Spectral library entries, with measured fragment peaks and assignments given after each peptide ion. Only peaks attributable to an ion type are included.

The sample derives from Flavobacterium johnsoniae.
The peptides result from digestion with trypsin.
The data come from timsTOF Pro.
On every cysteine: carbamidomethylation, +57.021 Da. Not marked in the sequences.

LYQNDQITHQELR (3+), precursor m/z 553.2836
249.160	82	a2
417.243	95	y3
545.305	176	y4
570.292	109	y9^2
570.794	154	y9^2 isotope
682.344	332	y11-18^2
783.412	351	y6
896.482	91	y7
1006.532	89	y8-18
1024.547	50	y8
1236.609	120	y10-17
1253.629	375	y10
1364.656	999	y11-17
1381.672	600	y11
1527.713	236	y12-17
1544.740	617	y12
Match probability: 0.99

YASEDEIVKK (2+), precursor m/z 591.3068
207.115	17	a2
235.108	22	b2
275.205	47	y2
374.279	16	y3
433.170	20	b4-18
487.200	17	internal EDEI
487.361	23	y4
500.773	16	y9-18^2
548.203	36	b5-18
598.395	33	y5-18
616.399	40	y5
731.428	150	y6
860.475	68	y7
889.393	33	b8-18
947.501	783	y8
1000.532	35	y9-18
1018.539	518	y9
1181.606	999	precursor
Match probability: 0.99

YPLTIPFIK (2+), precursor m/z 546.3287
233.129	30	a2
260.195	32	y2
358.212	46	internal IPF
407.273	14	y3
425.274	35	internal PLTI
457.246	44	b4-18
504.320	472	y4
570.339	13	b5-18
588.338	34	b5
617.404	97	y5
685.393	39	b6
718.451	491	y6
813.509	21	y7-18
831.531	375	y7
928.582	999	y8
1091.646	331	precursor
Match probability: 0.99